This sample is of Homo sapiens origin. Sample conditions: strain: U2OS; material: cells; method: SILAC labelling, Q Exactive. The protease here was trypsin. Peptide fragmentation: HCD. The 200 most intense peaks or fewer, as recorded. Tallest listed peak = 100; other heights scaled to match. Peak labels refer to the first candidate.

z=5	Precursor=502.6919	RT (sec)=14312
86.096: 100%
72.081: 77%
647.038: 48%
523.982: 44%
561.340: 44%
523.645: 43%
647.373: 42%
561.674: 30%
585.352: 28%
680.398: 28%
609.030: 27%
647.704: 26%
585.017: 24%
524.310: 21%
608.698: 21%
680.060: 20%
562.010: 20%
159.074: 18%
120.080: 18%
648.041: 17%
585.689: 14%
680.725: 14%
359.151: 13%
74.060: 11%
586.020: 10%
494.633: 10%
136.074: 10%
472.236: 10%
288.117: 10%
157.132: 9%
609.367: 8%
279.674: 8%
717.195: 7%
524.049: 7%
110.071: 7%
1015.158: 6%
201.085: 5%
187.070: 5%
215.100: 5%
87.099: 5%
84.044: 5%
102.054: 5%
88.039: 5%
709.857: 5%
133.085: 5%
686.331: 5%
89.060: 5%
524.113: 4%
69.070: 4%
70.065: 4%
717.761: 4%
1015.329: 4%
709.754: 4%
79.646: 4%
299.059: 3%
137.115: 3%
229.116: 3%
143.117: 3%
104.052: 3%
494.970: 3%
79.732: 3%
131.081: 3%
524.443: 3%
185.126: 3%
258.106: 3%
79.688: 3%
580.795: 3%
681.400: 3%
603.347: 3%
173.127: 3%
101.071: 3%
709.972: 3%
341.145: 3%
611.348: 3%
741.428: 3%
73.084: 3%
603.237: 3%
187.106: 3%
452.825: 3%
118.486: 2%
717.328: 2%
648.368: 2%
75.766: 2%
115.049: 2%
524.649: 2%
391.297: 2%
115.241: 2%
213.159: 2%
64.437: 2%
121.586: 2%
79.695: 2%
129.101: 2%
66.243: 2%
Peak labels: 72.08: Imm-V; 73.08: Imm-V M+1; 74.06: a1; 84.04: Imm-E-H2O; 86.10: Imm-L/I; 87.10: Imm-L/I M+1; 88.04: Imm-D; 101.07: Imm-Q; 102.05: Imm-E; 115.05: internal-GG; 131.08: a2; 157.13: internal-AI-CO; 159.07: b2; 185.13: internal-AI; 187.07: internal-GE; 187.11: internal-VD-CO; 201.09: internal-EA; 213.16: internal-IV; 215.10: internal-VD; 258.11: internal-GEA; 279.67: y5++; 288.12: b3; 341.15: b4-H2O; 359.15: b4; 472.24: b5; 494.63: y13+++; 494.97: y13+++ M+1; 523.65: y14+++; 523.98: y14+++ M+1; 561.34: y15+++; 561.67: y15+++ M+1; 562.01: y15+++ M+2; 585.02: y16+++; 585.35: y16+++ M+1; 585.69: y16+++ M+2; 586.02: y16+++ M+3; 608.70: y17+++; 609.03: y17+++ M+1; 609.37: y17+++ M+2; 647.04: y18+++; 647.37: y18+++ M+1; 647.70: y18+++ M+2; 648.04: y18+++ M+3; 680.06: y19+++; 680.40: y19+++ M+1; 686.33: b7; 717.76: y20+++; 741.43: y21+++
Hits: {"TGEAIVDAALSALRQLVKDRLGGR": "90%"}
Modified residues: none; Molecular formula: C107H189N35O34; Mass error: +3.8 ppm; Bond coverage: 11 of 23; From protein: Protein disulfide-isomerase A6 (PDIA6, Q15084); Taxon: Homo sapiens; Measured neutral mass: 2508.423 Da; Order not fixed by the main ion series: T1-G2, A12-D19, R20-R24